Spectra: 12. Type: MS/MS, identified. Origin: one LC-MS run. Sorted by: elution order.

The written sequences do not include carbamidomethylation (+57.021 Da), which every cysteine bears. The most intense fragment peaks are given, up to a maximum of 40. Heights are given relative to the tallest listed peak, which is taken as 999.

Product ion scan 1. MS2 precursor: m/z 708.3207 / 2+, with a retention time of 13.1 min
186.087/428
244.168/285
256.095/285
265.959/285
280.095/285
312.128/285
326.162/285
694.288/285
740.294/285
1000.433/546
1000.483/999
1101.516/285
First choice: NAETPPMSNTEPK, good
Cleavages seen: 4 of 12
Fragment annotation: y2 244.168, y9 1000.483, y10 1101.516, b2 186.087

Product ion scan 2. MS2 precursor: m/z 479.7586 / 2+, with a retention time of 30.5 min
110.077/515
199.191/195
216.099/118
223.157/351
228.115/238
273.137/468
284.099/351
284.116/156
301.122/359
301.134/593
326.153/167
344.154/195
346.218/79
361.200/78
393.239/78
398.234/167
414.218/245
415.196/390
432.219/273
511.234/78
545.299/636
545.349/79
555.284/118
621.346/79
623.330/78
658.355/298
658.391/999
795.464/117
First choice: YHLIAGER, firm
Cleavages seen: 4 of 7 | Protein match: Probable chromosome-partitioning protein ParB (parB, O25758) | Residues: 82-89
Fragment annotation: y4 432.219, y5 545.299, y6 658.391, y7 795.464, y7^2 398.234, b2 301.134, b3 414.218, y3-NH3 344.154, y4-NH3 415.196, a2 273.137

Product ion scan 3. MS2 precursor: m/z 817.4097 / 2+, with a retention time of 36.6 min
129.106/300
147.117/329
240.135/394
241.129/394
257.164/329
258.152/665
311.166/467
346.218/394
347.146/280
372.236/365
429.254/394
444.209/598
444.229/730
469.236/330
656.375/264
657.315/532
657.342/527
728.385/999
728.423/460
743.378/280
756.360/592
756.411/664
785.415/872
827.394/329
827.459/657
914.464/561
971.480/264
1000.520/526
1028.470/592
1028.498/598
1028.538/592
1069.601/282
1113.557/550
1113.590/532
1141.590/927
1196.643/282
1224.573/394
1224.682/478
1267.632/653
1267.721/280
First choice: TRADVNVASGGLM[Oxidation]AQK, good
Cleavages seen: 8 of 15
Fragment annotation: b2 258.152, b4 444.209, b6 657.342, b7 756.411, b9 914.464, b10 971.480, b11 1028.498, b12 1141.590, b2-NH3 241.129, a12 1113.590, precursor-CH4SO^2 785.415

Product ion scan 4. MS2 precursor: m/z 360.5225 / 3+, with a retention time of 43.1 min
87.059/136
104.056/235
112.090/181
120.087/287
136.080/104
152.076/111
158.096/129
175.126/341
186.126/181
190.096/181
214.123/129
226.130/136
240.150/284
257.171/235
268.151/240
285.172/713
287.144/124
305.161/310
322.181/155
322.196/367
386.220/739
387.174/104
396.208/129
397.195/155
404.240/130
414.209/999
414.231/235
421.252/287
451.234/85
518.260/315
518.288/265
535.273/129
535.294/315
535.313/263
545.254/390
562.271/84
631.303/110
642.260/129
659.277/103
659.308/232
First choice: RQEMNVFR, good
Cleavages seen: 4 of 7 | Protein match: Tryptophan synthase beta chain (trpB, P56142) | Residues: 139-146
Fragment annotation: y3 421.252, y4 535.294, y4^2 268.151, b2 285.172, b3 414.209, b4 545.254, y2-NH3 305.161, b5-NH3 642.260, a2 257.171, a3 386.220

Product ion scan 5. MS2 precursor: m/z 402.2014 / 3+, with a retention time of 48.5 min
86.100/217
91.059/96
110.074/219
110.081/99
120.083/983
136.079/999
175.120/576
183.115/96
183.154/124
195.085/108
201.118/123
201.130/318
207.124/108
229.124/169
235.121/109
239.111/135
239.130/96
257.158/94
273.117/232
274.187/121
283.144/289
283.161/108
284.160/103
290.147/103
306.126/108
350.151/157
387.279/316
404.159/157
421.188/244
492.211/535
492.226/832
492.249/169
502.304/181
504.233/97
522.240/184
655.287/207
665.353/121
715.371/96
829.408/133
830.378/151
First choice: HTEATYDLVR, firm
Cleavages seen: 6 of 9 | Protein match: UDP-N-acetylglucosamine 1-carboxyvinyltransferase (murA, P56189) | Residues: 81-90
Fragment annotation: y1 175.120, y2 274.187, y3 387.279, y4 502.304, y5 665.353, b2 239.111, y2-NH3 257.158, b3-H2O 350.151, b4-H2O 421.188, b5-H2O 522.240, H immonium 110.074

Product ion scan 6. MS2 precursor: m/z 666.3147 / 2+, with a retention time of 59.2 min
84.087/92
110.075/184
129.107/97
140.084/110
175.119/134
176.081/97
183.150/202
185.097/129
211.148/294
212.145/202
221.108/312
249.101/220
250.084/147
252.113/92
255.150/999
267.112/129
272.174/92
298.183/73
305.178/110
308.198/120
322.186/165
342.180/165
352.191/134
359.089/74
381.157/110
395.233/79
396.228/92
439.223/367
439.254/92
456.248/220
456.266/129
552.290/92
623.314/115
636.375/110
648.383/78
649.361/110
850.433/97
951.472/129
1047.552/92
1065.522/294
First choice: EHNTNIATEFR, firm
Cleavages seen: 6 of 10
Fragment annotation: y1 175.119, y2 322.186, y5 623.314, y7 850.433, y8 951.472, y9 1065.522, b2 267.112, b3 381.157, b2-H2O 249.101

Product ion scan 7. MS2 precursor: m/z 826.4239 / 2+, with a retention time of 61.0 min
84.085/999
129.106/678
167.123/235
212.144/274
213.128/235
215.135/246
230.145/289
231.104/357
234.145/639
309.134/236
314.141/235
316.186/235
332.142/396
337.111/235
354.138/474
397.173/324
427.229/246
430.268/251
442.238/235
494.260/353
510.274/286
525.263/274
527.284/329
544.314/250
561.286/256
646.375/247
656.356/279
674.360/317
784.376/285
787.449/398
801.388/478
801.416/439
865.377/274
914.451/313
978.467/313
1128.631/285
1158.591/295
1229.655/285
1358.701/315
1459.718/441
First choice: KTETTLIEQNM[Oxidation]LSK, good
Cleavages seen: 6 of 13 | Protein match: UPF0174 protein HP_1588 (HP_1588, O26107) | Residues: 102-115
Fragment annotation: y2 234.145, y4 494.260, b2 230.145, b5 561.286, b6 674.360, b7 787.449, b10 1158.591, y11-CH4SO 1229.655, y12-CH4SO 1358.701, b6-H2O 656.356, a6 646.375, internal-TTL 316.186, internal-TET 332.142

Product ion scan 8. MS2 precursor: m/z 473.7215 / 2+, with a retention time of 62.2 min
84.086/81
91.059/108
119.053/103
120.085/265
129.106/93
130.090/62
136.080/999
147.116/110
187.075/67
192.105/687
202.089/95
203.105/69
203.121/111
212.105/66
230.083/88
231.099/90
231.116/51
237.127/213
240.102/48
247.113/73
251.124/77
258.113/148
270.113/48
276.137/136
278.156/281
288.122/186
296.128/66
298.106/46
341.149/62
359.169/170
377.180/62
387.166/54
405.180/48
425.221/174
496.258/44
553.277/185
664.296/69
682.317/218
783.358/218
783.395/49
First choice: YTEGAFMK, firm
Cleavages seen: 6 of 7 | Protein match: Isocitrate dehydrogenase [NADP] (icd, P56063) | Residues: 245-252
Fragment annotation: y2 278.156, y3 425.221, y4 496.258, y5 553.277, y6 682.317, y7 783.358, a2 237.127

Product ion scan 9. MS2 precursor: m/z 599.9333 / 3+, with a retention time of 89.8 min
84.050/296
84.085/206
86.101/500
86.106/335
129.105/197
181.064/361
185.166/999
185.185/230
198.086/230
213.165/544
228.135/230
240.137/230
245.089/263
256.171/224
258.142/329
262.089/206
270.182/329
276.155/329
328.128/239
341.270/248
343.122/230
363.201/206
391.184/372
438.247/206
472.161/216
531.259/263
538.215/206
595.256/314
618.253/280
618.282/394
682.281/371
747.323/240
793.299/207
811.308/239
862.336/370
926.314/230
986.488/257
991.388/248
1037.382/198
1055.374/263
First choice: LVGVLNM[Oxidation]EDESGM[Oxidation]DEK, good
Cleavages seen: 7 of 15 | Protein match: Inorganic pyrophosphatase (ppa, P56153) | Residues: 88-103
Fragment annotation: y2 276.155, y3 391.184, y4 538.215, y6 682.281, y7 811.308, y9 1055.374, b3 270.182, y2-H2O 258.142, y7-H2O 793.299, y8-CH4SO 862.336, y9-CH4SO 991.388, y9-H2O 1037.382, a2 185.166

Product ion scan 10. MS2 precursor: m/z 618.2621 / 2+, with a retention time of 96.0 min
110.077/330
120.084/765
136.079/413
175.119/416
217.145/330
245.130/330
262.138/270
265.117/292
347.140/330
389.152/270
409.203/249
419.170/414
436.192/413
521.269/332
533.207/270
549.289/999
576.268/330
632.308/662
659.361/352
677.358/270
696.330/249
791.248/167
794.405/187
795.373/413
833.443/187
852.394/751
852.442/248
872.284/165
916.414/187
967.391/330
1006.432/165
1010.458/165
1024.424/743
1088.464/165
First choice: FGDGYM[Oxidation]ITCR, firm
Cleavages seen: 5 of 9
Fragment annotation: y1 175.119, y4 549.289, y5 696.330, y7 916.414, y9 1088.464, y3-NH3 419.170, F immonium 120.084, Y immonium 136.079

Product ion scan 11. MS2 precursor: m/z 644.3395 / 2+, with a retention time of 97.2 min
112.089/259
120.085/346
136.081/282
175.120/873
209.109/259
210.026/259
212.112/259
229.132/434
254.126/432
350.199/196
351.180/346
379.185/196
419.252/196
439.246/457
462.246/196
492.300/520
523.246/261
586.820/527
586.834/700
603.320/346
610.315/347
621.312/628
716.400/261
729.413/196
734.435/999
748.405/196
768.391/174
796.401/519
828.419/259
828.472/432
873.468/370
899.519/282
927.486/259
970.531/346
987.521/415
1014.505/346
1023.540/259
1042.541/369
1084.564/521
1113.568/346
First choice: DAPNRLEFVAR, good
Cleavages seen: 4 of 10
Fragment annotation: y1 175.120, y4 492.300, y10^2 586.834, b7 796.401, b9 1042.541, b10 1113.568, y2-NH3 229.132, internal-APNR 439.246, R-NH3 immonium 112.089

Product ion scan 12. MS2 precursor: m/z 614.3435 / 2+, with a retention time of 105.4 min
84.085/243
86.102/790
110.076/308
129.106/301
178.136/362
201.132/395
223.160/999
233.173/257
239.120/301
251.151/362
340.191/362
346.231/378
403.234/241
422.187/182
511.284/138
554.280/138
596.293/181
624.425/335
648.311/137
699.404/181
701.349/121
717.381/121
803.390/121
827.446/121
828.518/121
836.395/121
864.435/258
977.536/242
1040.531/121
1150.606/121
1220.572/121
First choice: HILFLGGSQGAK, good
Cleavages seen: 3 of 11 | Protein match: UDP-N-acetylglucosamine--N-acetylmuramyl-(pentapeptide) pyrophosphoryl-undecaprenol N-acetylglucosamine transferase (murG, O25770) | Residues: 176-187
Fragment annotation: y4 403.234, y8 717.381, y10 977.536, b2 251.151, a2 223.160

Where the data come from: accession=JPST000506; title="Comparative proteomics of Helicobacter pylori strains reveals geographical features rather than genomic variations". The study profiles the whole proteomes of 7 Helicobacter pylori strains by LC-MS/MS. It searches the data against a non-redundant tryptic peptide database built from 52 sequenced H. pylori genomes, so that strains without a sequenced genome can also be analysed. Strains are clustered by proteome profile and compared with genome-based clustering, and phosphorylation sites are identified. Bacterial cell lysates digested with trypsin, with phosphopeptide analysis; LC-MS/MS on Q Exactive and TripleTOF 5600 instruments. The sample: organism: Helicobacter pylori. Enzyme used for proteolysis: trypsin.